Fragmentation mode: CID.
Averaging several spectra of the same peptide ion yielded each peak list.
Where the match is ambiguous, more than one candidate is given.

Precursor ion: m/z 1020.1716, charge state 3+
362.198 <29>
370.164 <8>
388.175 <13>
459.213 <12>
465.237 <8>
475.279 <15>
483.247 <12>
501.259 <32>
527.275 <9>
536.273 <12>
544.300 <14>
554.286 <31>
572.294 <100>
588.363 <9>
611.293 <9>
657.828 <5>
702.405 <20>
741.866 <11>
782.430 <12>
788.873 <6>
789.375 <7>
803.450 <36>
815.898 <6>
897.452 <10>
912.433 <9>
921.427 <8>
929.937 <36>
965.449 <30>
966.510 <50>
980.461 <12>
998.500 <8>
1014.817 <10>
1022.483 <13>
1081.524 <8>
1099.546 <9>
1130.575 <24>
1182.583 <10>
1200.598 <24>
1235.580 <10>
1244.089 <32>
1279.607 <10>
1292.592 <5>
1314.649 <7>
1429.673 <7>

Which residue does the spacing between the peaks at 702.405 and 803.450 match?
A gap of 101.045 fits threonine (T), residue mass 101.048.

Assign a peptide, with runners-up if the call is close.
AGSTALAPLDTTTPNAFDNAYYTNLLSQK (near certain, 99%)

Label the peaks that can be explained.
362.198 y3, 475.279 y4, 588.363 y5, 702.405 y6, 803.450 y7, 966.510 y8, 1314.649 y11, 657.828 y11++, 1429.673 y12, 788.873 y13++, 929.937 y16++, 980.461 y17++, 1244.089 y22++, 1279.607 y23++, 388.175 b5, 501.259 b6, 572.294 b7, 782.430 b9, 897.452 b10, 998.500 b11, 1099.546 b12, 1200.598 b13, 921.427 y16-NH3++, 1235.580 y22-NH3++, 370.164 b5-H2O, 483.247 b6-H2O, 554.286 b7-H2O, 1182.583 b13-H2O, 544.300 a7, 789.375 y13++ isotope

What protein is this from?
Peroxidase 66 (PER66, A5H454), residues 230 to 258.